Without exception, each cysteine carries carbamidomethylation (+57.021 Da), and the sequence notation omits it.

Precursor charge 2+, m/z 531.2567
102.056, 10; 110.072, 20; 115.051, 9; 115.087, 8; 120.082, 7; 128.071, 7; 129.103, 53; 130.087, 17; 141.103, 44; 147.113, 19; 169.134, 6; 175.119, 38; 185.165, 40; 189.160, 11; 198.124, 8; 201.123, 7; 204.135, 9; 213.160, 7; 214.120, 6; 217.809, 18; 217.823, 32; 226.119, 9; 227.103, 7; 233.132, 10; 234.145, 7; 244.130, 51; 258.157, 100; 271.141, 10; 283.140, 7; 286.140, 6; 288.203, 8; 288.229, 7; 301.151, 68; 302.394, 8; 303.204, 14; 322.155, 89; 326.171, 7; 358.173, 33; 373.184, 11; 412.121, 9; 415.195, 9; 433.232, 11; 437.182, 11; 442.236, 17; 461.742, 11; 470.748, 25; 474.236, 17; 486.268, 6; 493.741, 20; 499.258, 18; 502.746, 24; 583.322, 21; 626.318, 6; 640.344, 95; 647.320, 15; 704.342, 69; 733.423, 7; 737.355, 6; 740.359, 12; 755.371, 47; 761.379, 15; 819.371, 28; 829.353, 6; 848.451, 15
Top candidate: K[+114.0429]DGPLDM[+15.9949]R (prob. 99%)
Molecular formula: C42H72N14O16S | Calculated mass: 1060.4971 Da | Bonds covered: 6 of 7 | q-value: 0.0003 | Protein: 12S rRNA N(4)-cytidine methyltransferase METTL15 (METTL15, A6NJ78) | Position in protein: 188-195 | Protein's organism: Homo sapiens | Measured neutral mass: 1060.499 Da | Order taken from the database: P4-L5
Fragment matches:
102.056, 10 "none"; 110.072, 20 "none"; 115.051, 9 "none"; 115.087, 8 "none"; 120.082, 7 "none"; 128.071, 7 "none"; 129.103, 53 "none"; 130.087, 17 "none"; 141.103, 44 "none"; 147.113, 19 "none"; 169.134, 6 "none"; 175.119, 38 "y1"; 185.165, 40 "none"; 189.160, 11 "none"; 198.124, 8 "none"; 201.123, 7 "none"; 204.135, 9 "none"; 213.160, 7 "none"; 214.120, 6 "none"; 217.809, 18 "none"; 217.823, 32 "none"; 226.119, 9 "none"; 227.103, 7 "none"; 233.132, 10 "none"; 234.145, 7 "none"; 244.130, 51 "none"; 258.157, 100 "y2-CH4SO"; 271.141, 10 "none"; 283.140, 7 "none"; 286.140, 6 "none"; 288.203, 8 "none"; 288.229, 7 "none"; 301.151, 68 "none"; 302.394, 8 "none"; 303.204, 14 "none"; 322.155, 89 "y2"; 326.171, 7 "int PLD"; 358.173, 33 "b2"; 373.184, 11 "y3-CH4SO"; 412.121, 9 "none"; 415.195, 9 "b3"; 433.232, 11 "none"; 437.182, 11 "y3"; 442.236, 17 "none"; 461.742, 11 "none"; 470.748, 25 "none"; 474.236, 17 "none"; 486.268, 6 "y4-CH4SO"; 493.741, 20 "none"; 499.258, 18 "p-CH4SO²⁺"; 502.746, 24 "none"; 583.322, 21 "y5-CH4SO"; 626.318, 6 "none"; 640.344, 95 "y6-CH4SO"; 647.320, 15 "y5"; 704.342, 69 "y6"; 733.423, 7 "none"; 737.355, 6 "none"; 740.359, 12 "b6"; 755.371, 47 "y7-CH4SO"; 761.379, 15 "none"; 819.371, 28 "y7"; 829.353, 6 "none"; 848.451, 15 "none"

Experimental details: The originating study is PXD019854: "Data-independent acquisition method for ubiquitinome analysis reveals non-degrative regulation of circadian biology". The sample was taken from Homo sapiens. The study develops a data-independent acquisition workflow for antibody-enriched diGly (ubiquitin remnant) peptides and applies it to TNF signaling and the circadian ubiquitinome in human cell lines. Experimental condition: strain: U2OS; material: cells; treatment: MG132 (proteasome inhibitor); dose: 10 µM; time: 4 h; medium: DMEM with 10% fetal bovine serum; extract: diGly (K-ε-GG) antibody enrichment; fraction: pool P2. Protease used: trypsin. MS/MS on Q Exactive, fragmentation by HCD.